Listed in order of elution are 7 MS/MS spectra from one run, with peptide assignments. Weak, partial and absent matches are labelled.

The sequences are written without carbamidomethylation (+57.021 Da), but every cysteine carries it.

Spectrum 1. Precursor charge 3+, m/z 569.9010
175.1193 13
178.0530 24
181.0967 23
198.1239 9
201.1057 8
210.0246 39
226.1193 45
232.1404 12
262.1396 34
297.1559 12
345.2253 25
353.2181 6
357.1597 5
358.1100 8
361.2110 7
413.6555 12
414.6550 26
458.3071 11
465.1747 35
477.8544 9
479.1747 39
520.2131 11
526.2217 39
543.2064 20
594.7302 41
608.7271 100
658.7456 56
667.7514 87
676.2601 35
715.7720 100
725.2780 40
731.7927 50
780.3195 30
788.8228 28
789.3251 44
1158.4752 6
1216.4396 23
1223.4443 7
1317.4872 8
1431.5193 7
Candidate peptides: none found

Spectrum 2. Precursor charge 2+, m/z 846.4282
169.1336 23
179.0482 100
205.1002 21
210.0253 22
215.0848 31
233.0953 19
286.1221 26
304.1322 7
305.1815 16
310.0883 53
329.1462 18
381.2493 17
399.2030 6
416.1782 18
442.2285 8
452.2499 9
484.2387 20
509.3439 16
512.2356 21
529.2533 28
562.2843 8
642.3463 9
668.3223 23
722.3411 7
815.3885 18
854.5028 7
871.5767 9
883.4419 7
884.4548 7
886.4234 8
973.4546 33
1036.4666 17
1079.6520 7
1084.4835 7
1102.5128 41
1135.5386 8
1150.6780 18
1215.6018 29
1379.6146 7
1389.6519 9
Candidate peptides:
1. LSDNVLKPVIAMTMC (prob. 90%)
Elemental formula: C72H126N18O22S3; Calculated mass: 1690.8456 Da; Cleavages seen: 6 of 14; Organism: Salmo salar
Peak annotations: 179.0482 [y1]; 286.1221 [int. AMT-18]; 304.1322 [int. AMT]; 310.0883 [y2]; 329.1462 [int. DNV]; 381.2493 [int. PVIA]; 416.1782 [int. SDNV]; 442.2285 [int. DNVL]; 512.2356 [b5-17]; 529.2533 [b5]; 642.3463 [b6]; 1079.6520 [b10]; 1150.6780 [b11]

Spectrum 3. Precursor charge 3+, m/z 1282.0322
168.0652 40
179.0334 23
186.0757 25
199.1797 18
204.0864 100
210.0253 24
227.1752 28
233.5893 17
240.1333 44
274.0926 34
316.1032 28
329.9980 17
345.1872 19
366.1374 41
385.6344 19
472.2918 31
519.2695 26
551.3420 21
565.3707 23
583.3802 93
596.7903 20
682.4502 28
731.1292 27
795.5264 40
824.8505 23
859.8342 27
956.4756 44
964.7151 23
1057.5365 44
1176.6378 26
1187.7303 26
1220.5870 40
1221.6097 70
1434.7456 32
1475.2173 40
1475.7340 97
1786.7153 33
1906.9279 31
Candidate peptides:
1. LLEKVVLVSFQSGYIFIQTDKTIYTPASTVYYR isolated at M+1 (prob. 90%)
Elemental formula: C182H280N40O51; Calculated mass: 3842.0546 Da; Cleavages seen: 10 of 32
Peak annotations: 199.1797 [a2]; 227.1752 [b2]; 565.3707 [b5-18]; 583.3802 [b5]; 682.4502 [b6]; 795.5264 [b7]; 956.4756 [y8]; 1057.5365 [y9]; 1220.5870 [y10]; 1434.7456 [y12]; 1475.2173 [y25^2]; 1906.9279 [y16]

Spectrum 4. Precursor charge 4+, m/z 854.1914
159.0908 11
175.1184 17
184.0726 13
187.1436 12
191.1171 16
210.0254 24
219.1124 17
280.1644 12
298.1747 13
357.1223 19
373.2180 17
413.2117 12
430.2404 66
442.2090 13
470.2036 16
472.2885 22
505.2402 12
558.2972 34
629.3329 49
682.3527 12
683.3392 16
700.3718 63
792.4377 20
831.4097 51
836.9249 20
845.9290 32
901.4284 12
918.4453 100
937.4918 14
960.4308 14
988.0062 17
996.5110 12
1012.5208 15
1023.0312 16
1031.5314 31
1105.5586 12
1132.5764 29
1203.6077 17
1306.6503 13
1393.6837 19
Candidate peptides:
1. IAGYHDKNIFFSPLSISTAFATLSMAAQGPTR isolated at M+1 (prob. 99%)
Elemental formula: C155H238N40O45S; Calculated mass: 3411.7285 Da; Cleavages seen: 16 of 31; Organism: Salmo salar
Peak annotations: 175.1184 [y1]; 191.1171 [int. AF-28]; 219.1124 [int. AF]; 280.1644 [int. SPL-18]; 298.1747 [int. SPL]; 373.2180 [y3]; 413.2117 [y4-17]; 430.2404 [y4]; 558.2972 [y5]; 629.3329 [y6]; 682.3527 [y7-18]; 683.3392 [y7-17]; 700.3718 [y7]; 831.4097 [y8]; 836.9249 [b15-18^2]; 845.9290 [b15^2]; 918.4453 [y9]; 988.0062 [b18-17^2]; 996.5110 [b18^2]; 1012.5208 [b9]; 1023.0312 [b19-18^2]; 1031.5314 [y10]; 1105.5586 [b20^2]; 1132.5764 [y11]; 1203.6077 [y12]; 1306.6503 [b11]; 1393.6837 [b12]

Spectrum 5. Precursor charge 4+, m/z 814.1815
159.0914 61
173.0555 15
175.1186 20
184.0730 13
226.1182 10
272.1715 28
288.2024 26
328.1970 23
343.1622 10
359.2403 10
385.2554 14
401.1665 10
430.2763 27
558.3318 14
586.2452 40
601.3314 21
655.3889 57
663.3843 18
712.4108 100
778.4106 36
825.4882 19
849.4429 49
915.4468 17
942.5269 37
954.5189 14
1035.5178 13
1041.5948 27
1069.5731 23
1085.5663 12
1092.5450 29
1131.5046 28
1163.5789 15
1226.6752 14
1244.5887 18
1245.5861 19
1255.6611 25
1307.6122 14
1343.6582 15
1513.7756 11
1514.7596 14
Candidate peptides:
1. VDWTDAERSAIVGLWGKISVDEIGPQALAR isolated at M+1 (prob. 90%)
Elemental formula: C145H230N40O45; Calculated mass: 3251.6939 Da; Cleavages seen: 13 of 29
Peak annotations: 159.0914 [imm W]; 175.1186 [y1]; 226.1182 [int. PQ]; 328.1970 [y6^2]; 359.2403 [y3]; 430.2763 [y4]; 558.3318 [y5]; 655.3889 [y6]; 712.4108 [y7]; 825.4882 [y8]; 1069.5731 [y10]; 1131.5046 [b10]; 1244.5887 [b11]; 1245.5861 [b11 M+1]; 1255.6611 [y12]; 1343.6582 [b12]; 1513.7756 [b14]

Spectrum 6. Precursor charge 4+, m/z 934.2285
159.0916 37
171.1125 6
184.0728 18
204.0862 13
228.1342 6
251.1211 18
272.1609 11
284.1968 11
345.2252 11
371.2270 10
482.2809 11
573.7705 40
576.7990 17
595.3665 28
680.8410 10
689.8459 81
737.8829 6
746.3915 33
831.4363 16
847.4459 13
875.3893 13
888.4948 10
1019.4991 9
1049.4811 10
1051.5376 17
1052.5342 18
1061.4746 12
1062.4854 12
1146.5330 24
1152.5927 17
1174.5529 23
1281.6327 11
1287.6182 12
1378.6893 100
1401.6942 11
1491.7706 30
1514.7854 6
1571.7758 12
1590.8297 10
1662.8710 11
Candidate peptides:
1. MFAGLSHMWLLNLGWNSLAVLPETGFHDLHGLR isolated at M+1 (prob. 90%)
2. MFAGLSHMWLLNLGWN(+0.98)SLAVLPETGFHDLHGLR (prob. 5%)
Either deamidation, or the instrument picked a heavier isotope.
Elemental formula: C173H258N46O43S2; Calculated mass: 3731.8857 Da; Cleavages seen: 18 of 32; Organism: Salmo salar
Peak annotations for the first candidate: 159.0916 [imm W]; 171.1125 [int. GL]; 228.1342 [int. LN]; 251.1211 [a2]; 272.1609 [int. SLA]; 284.1968 [int. LAV]; 345.2252 [y3]; 371.2270 [int. SLAV]; 482.2809 [y4]; 576.7990 [y10^2]; 595.3665 [y5]; 680.8410 [y12-18^2]; 689.8459 [y12^2]; 737.8829 [y13-17^2]; 746.3915 [y13^2]; 831.4363 [y15^2]; 847.4459 [y7]; 875.3893 [b8]; 1051.5376 [y9]; 1052.5342 [y9 M+1]; 1061.4746 [b9]; 1062.4854 [b9 M+1]; 1152.5927 [y10]; 1174.5529 [b10]; 1281.6327 [y11]; 1287.6182 [b11]; 1378.6893 [y12]; 1401.6942 [b12]; 1491.7706 [y13]; 1514.7854 [b13]; 1571.7758 [b14]; 1590.8297 [y14]

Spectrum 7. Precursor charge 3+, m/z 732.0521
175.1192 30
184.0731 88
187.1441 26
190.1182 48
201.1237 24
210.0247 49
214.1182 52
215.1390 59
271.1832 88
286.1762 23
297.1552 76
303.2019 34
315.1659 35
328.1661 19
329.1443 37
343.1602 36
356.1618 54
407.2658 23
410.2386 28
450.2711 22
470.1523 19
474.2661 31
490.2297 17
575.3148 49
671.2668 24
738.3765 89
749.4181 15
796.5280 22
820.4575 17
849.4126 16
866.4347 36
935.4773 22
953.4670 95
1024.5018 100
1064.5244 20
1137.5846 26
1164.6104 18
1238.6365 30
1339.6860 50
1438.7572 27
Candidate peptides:
1. (+43.01)-AVTINDVVTTLASQYTGLER (prob. 85%)
Elemental formula: C94H156N26O34; Calculated mass: 2193.1277 Da; Cleavages seen: 13 of 19; Organism: Salmo salar
Peak annotations: 175.1192 [y1]; 187.1441 [int. TI-28]; 201.1237 [int. VT]; 214.1182 [b2]; 215.1390 [int. TI]; 286.1762 [int. TLA]; 297.1552 [b3-18]; 315.1659 [b3]; 329.1443 [int. NDV]; 343.1602 [int. IND]; 410.2386 [b4-18]; 474.2661 [y4]; 575.3148 [y5]; 738.3765 [y6]; 849.4126 [y7-17]; 866.4347 [y7]; 953.4670 [y8]; 1024.5018 [y9]; 1137.5846 [y10]; 1238.6365 [y11]; 1339.6860 [y12]; 1438.7572 [y13]

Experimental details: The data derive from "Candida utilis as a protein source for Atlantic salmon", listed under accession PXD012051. The sample was prepared from Salmo salar. Sample conditions: material: blood plasma. Enzymatic digestion was performed using trypsin. The spectra were recorded on Q Exactive.